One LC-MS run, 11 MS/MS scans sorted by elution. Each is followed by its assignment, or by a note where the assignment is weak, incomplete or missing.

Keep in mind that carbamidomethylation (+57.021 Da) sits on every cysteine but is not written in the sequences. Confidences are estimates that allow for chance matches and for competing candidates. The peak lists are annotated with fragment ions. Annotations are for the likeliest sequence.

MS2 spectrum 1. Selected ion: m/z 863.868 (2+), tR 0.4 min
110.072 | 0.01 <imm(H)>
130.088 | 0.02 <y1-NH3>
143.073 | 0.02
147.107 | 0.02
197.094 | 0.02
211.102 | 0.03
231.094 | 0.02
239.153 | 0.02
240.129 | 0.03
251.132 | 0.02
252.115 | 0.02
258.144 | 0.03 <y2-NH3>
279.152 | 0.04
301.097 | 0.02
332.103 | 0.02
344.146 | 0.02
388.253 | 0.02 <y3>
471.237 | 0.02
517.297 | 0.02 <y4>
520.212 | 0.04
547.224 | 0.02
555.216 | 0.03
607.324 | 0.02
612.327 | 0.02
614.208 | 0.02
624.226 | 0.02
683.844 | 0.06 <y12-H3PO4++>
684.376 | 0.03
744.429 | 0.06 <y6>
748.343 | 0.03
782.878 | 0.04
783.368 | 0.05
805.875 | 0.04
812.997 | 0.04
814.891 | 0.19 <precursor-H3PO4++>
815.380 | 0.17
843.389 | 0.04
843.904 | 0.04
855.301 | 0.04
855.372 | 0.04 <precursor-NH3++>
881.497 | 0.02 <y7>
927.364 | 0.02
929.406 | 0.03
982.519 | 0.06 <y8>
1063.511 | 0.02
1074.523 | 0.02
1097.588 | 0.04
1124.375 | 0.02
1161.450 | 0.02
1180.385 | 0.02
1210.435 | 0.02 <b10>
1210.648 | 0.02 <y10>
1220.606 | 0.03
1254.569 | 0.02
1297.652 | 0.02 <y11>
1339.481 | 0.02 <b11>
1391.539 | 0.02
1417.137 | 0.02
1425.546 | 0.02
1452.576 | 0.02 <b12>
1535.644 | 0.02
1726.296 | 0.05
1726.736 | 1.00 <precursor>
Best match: M[Oxidation]DS[Phospho]SLDTHNIELQK (prob. 0.75); M[Oxidation]DSS[Phospho]LDTHNIELQK (prob. 0.20)
The fragments leave the site open.
Measured neutral mass: 1725.721 Da

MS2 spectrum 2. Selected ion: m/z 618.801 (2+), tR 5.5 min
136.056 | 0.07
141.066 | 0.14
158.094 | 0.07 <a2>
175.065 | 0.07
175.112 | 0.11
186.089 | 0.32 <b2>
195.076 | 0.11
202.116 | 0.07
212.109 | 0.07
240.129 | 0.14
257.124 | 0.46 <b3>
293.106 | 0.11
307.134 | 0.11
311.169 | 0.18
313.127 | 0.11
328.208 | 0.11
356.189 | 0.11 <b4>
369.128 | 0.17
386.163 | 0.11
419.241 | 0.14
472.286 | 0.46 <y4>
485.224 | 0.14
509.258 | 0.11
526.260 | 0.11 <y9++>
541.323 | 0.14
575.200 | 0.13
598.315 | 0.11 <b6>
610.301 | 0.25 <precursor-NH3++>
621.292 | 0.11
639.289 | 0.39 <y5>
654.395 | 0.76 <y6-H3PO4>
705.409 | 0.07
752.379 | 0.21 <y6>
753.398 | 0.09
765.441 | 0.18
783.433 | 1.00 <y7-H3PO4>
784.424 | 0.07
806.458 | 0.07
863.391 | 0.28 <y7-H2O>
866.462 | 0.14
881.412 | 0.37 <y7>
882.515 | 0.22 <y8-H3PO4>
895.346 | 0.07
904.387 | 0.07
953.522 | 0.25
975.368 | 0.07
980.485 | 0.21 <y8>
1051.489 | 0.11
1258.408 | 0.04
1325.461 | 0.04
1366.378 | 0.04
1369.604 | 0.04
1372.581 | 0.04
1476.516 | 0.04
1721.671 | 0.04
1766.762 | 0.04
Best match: ANAVELS[Phospho]PISR (prob. 0.99)
Modified residues: phosphorylation on S7
Measured neutral mass: 1235.587 Da

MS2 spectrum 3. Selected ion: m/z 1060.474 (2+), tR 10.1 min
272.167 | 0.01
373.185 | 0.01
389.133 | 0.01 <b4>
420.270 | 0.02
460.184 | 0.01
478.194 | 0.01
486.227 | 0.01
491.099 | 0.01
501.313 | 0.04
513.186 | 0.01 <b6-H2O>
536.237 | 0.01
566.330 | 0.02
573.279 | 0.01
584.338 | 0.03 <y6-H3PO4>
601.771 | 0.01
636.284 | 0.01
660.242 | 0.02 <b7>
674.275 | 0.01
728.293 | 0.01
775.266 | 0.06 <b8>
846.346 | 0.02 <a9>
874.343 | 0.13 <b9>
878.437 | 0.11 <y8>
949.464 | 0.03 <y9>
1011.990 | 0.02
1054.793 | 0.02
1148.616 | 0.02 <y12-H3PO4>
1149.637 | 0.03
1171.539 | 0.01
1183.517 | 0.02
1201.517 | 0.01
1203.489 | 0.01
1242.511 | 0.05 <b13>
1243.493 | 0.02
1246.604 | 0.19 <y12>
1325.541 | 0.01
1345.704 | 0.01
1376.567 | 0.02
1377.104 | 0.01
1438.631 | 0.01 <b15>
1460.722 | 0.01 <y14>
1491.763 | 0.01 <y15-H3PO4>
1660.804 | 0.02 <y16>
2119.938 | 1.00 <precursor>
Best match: SGDEAAEDVPEAAPVT[Phospho]PVTGK (prob. 0.65); SGDEAAEDVPEAAPVTPVT[Phospho]GK (prob. 0.25)
The fragments leave the site open.
Measured neutral mass: 2118.933 Da

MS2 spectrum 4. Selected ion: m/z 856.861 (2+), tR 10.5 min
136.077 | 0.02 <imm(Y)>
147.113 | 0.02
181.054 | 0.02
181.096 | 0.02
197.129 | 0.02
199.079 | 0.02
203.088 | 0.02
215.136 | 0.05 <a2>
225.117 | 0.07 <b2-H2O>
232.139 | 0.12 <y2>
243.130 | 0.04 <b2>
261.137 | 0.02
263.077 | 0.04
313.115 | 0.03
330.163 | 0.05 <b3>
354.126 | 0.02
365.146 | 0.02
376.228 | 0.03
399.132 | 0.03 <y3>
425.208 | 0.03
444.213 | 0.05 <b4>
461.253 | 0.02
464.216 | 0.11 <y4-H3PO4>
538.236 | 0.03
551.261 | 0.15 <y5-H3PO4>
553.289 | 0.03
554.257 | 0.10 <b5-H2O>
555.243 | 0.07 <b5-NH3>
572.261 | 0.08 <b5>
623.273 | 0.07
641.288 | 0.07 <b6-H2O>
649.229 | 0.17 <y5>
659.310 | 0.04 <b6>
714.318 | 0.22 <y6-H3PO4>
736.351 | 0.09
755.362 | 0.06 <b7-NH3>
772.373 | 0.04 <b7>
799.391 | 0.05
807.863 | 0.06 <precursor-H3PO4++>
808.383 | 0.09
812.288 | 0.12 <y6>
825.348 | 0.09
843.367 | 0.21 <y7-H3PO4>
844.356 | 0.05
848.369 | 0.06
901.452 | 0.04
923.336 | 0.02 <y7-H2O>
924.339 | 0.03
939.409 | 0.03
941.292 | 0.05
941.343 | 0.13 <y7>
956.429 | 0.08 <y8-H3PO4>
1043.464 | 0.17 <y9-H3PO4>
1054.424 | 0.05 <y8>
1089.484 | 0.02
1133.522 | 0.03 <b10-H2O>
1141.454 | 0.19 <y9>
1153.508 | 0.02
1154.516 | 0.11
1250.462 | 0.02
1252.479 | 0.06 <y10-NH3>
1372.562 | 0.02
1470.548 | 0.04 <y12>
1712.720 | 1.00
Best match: ELSNQSIEYSYS[Phospho]GR (prob. 0.98)
Modified residues: phosphorylation on S12
Measured neutral mass: 1711.707 Da

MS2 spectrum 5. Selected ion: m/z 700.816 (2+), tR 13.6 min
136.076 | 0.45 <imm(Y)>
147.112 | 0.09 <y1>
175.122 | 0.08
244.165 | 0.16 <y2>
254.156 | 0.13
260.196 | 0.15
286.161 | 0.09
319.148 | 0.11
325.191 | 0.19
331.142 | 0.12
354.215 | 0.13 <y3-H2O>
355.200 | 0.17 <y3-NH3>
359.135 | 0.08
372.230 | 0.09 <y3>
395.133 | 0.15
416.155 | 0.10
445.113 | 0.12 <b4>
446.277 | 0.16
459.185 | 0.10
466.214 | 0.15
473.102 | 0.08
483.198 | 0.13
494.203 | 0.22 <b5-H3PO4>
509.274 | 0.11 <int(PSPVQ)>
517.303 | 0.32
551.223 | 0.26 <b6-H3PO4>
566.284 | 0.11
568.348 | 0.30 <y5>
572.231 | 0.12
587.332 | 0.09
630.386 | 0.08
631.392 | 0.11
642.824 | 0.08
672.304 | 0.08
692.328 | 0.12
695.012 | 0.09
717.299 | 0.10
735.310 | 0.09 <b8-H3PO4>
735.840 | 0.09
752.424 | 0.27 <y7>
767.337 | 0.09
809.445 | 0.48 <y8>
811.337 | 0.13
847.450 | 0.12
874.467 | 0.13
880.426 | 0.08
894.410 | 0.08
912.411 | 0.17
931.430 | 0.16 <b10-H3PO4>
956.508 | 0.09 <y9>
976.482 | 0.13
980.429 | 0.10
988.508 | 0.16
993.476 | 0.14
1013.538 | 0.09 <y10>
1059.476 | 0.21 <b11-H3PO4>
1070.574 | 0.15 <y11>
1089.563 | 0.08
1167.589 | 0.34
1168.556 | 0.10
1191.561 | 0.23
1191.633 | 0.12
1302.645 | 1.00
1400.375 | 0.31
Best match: YS[Phospho]GGFGPSPVQPK (prob. 0.99)
Modified residues: phosphorylation on S2
Measured neutral mass: 1399.617 Da

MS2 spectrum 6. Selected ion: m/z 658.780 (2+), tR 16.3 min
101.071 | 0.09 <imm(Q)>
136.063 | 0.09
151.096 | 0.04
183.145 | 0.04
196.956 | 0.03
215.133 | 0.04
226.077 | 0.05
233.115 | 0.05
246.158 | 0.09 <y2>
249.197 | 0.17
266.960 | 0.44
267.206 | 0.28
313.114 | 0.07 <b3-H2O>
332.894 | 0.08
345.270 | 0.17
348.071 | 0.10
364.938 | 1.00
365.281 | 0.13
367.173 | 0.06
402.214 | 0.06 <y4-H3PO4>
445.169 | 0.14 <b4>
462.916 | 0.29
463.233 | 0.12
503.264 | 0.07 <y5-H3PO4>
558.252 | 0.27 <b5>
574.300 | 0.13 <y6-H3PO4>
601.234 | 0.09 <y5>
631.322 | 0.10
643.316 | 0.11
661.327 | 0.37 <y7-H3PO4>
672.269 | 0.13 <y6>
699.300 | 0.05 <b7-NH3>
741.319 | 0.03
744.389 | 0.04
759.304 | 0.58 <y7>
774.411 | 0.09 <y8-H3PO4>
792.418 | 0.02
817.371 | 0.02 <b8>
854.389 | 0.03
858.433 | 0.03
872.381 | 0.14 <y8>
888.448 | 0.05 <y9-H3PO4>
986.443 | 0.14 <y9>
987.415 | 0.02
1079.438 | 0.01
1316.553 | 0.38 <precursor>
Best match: DSQNLSATSS[Phospho]AR (prob. 0.65); DSQNLSATS[Phospho]SAR (prob. 0.30)
The fragments leave the site open.
Measured neutral mass: 1315.545 Da

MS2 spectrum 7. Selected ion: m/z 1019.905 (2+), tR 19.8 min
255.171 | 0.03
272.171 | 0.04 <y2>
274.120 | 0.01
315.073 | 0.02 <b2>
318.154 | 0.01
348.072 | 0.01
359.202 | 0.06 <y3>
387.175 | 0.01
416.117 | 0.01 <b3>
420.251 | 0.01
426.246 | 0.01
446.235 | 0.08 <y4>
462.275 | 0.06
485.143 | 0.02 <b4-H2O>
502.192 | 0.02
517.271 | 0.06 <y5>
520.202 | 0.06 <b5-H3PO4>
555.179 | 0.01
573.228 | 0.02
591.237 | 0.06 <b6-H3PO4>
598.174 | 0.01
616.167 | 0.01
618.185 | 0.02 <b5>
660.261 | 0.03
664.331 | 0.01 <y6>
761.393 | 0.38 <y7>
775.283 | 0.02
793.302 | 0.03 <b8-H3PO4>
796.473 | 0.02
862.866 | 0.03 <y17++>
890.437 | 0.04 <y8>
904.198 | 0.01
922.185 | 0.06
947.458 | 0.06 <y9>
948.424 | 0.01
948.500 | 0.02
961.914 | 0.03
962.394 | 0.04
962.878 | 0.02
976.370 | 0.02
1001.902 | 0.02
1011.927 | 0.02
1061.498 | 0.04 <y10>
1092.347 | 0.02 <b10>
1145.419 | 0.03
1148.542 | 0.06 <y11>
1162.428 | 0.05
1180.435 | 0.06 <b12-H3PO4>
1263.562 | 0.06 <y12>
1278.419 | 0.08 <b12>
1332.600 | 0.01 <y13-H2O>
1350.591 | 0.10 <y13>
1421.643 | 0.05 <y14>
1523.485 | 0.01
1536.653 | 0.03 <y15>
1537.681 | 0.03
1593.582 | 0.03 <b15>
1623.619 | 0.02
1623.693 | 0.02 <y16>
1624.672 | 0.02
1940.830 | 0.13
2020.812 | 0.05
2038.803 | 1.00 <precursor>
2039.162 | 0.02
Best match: S[Phospho]FTSDASDSNGEPFASSPR (prob. 0.98)
Modified residues: phosphorylation on S1
Measured neutral mass: 2037.795 Da

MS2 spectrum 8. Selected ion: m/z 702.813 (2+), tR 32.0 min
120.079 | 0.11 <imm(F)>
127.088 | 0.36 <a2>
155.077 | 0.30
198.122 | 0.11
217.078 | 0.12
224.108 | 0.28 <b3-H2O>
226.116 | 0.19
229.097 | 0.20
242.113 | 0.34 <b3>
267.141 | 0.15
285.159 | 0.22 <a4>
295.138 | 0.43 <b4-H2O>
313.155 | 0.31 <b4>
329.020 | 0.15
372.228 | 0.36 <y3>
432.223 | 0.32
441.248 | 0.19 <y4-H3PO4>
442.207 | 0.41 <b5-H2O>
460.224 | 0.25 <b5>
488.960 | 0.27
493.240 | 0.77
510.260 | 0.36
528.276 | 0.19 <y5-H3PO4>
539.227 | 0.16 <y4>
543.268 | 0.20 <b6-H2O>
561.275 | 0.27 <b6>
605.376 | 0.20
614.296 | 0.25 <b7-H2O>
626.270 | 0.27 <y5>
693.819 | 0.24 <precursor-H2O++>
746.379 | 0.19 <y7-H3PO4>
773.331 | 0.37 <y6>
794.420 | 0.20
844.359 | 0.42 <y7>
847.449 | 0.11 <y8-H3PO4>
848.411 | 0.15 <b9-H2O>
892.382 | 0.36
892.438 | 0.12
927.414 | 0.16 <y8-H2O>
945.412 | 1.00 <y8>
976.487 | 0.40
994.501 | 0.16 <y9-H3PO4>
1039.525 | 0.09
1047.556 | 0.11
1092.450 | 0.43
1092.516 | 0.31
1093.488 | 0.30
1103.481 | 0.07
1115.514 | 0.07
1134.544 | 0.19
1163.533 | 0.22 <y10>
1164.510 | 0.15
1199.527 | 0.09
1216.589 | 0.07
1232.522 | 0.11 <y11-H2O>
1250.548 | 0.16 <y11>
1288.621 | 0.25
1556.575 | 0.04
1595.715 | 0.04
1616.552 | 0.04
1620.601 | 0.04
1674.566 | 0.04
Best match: GPSAFTAFSS[Phospho]PQK (prob. 0.99)
Modified residues: phosphorylation on S10
Measured neutral mass: 1403.611 Da

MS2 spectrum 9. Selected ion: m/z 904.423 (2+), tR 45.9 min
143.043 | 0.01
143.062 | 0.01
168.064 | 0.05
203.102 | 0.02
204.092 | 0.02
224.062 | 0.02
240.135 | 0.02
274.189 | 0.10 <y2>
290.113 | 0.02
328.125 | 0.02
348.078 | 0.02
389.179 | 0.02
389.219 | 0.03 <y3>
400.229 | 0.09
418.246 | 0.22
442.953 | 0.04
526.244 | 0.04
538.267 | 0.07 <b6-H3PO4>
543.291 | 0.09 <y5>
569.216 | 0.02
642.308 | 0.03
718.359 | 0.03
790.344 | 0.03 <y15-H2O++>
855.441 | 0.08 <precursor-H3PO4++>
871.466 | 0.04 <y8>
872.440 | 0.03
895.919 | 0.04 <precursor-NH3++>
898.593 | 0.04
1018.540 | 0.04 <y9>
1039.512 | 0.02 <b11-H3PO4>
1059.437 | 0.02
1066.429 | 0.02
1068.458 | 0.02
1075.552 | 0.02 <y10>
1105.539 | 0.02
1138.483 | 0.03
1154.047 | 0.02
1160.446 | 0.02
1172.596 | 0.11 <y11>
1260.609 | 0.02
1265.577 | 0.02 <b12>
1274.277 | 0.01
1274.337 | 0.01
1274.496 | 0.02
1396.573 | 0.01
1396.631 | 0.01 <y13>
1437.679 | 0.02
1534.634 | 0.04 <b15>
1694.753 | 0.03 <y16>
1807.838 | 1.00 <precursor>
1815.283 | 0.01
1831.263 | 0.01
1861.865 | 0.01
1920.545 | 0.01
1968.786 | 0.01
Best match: IPSNGS[Phospho]PGFSIQPGDVR (prob. 0.98)
Modified residues: phosphorylation on S6
Measured neutral mass: 1806.831 Da

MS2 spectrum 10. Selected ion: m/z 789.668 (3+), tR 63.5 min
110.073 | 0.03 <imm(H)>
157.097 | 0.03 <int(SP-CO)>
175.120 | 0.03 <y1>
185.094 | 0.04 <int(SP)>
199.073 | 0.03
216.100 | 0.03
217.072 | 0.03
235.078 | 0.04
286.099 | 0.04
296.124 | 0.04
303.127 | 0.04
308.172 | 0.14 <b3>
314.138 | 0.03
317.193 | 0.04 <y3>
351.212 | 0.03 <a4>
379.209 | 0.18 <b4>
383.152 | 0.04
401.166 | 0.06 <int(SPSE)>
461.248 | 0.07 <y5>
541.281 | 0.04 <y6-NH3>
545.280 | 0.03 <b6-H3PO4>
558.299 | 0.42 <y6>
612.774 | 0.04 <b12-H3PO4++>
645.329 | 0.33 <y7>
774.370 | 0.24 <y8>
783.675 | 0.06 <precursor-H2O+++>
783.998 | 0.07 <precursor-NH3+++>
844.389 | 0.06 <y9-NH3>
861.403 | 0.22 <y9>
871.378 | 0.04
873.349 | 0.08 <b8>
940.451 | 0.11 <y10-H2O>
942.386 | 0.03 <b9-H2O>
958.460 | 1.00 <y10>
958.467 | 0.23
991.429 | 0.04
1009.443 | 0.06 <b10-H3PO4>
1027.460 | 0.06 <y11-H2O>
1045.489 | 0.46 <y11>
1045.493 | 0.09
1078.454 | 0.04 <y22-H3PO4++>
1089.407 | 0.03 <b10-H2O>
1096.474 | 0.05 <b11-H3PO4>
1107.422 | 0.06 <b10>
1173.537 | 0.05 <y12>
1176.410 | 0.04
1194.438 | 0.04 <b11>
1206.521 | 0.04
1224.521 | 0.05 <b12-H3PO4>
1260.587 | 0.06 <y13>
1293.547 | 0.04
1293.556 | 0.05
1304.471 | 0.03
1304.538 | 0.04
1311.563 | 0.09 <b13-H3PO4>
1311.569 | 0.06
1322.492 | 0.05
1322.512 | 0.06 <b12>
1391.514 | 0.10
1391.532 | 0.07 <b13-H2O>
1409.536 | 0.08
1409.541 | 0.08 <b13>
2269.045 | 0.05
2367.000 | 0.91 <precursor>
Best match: LGHAPS[Phospho]TESM[Oxidation]SQSPSESPGSAAR (prob. 0.75); LGHAPST[Phospho]ESM[Oxidation]SQSPSESPGSAAR (prob. 0.25)
The fragments leave the site open.
Measured neutral mass: 2365.982 Da

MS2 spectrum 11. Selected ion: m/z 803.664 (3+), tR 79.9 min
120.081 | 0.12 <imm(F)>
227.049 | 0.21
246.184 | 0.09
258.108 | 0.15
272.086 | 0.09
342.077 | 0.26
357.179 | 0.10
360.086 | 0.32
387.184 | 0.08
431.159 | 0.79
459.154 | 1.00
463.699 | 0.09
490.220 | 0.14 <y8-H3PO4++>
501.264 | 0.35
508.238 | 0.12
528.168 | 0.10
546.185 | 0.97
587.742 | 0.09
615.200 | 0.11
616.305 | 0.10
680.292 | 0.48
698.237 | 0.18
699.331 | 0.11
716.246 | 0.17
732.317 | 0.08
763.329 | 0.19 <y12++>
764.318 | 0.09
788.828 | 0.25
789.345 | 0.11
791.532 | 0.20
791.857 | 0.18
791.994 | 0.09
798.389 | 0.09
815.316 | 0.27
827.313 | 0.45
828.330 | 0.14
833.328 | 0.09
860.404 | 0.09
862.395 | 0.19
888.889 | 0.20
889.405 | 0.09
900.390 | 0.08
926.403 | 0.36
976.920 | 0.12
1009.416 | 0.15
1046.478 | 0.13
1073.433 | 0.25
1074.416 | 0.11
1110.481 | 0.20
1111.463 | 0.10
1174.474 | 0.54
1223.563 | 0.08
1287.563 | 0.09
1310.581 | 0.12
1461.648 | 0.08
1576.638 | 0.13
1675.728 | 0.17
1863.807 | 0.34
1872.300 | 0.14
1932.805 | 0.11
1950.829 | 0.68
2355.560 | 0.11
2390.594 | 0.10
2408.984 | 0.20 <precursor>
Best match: MAFCSSLSFTSISS[Phospho]KS[Phospho]NPQK[Acetyl] (prob. 0.25); DNLTLWTSDTQGDEAEAGEGGEN (prob. 0.20)
Measured neutral mass: 2407.970 Da

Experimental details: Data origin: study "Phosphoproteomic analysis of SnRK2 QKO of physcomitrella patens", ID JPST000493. Sample details: organism: Physcomitrella patens. The proteins were cleaved with trypsin. Which instrument? TripleTOF 5600.